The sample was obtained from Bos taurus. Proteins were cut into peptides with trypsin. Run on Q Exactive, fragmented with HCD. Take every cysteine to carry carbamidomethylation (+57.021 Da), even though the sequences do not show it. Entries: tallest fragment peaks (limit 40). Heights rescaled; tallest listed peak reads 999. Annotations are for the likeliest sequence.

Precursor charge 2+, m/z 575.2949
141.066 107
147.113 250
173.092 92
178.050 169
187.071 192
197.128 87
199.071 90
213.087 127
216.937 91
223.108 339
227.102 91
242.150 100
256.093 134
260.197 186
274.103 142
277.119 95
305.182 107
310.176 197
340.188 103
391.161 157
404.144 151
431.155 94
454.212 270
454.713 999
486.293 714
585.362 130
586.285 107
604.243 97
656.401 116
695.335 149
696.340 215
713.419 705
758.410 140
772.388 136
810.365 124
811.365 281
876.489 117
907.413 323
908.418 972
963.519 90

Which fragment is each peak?
147.113 y1 +K
260.197 y2 +L
486.293 y4 +PE
585.362 y5 +V
656.401 y6 +A
713.419 y7 +G
876.489 y8 +Y
963.519 y9 +S
187.071 b2 +AD
274.103 b3 +S
256.093 b3-H2O
340.188 int PEL

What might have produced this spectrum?
ADSYGAVPELK (confidence 99%)

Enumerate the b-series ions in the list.
b2 and b3.

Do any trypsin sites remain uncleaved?
None present.